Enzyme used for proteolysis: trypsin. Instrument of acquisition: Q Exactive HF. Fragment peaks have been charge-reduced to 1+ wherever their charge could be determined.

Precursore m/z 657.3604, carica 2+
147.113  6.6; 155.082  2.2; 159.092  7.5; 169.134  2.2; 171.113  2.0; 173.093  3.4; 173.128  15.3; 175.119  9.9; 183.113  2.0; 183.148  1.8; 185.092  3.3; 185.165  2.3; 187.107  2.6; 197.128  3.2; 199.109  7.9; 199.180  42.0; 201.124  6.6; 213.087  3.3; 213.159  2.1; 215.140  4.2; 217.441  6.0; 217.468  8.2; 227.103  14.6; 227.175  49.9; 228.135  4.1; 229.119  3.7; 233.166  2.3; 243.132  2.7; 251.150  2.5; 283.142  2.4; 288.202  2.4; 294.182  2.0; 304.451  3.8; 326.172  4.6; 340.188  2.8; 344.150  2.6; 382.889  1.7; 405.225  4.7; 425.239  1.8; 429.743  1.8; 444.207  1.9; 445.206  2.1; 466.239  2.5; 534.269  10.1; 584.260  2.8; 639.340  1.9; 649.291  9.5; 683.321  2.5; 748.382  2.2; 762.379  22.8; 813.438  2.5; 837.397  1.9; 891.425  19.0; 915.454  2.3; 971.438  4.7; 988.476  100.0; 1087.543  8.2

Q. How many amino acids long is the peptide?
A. It contains 11 residues.

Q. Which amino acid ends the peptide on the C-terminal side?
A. Residue: arginine (R).

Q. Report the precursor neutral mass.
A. It is 1312.706 Da, since (m/z − 1.00728) × 2 gives that value.

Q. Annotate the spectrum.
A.
169.134 internal VP-CO
175.119 y1
185.165 internal LV-CO
197.128 internal VP
199.109 internal PE-CO
199.180 a2
201.124 internal ID-CO
213.159 internal LV
215.140 internal EI-CO
227.103 internal PE
227.175 b2
229.119 internal ID
243.132 internal EI
326.172 internal VPE
340.188 internal PEI
405.225 y3
534.269 y4
649.291 y5
683.321 internal PEIDEV
762.379 y6
891.425 y7
988.476 y8
1087.543 y9

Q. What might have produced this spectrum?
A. LLVPEIDEVMR
Conf.: 0.99
Could also be: none close

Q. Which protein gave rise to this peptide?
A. Small subunit processome component 20 homolog (UTP20, O75691), residues 2236 to 2246.

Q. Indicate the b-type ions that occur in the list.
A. b2.

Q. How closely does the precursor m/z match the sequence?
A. The theoretical value, m/z 657.3603, yields a relative error of +0.1 ppm.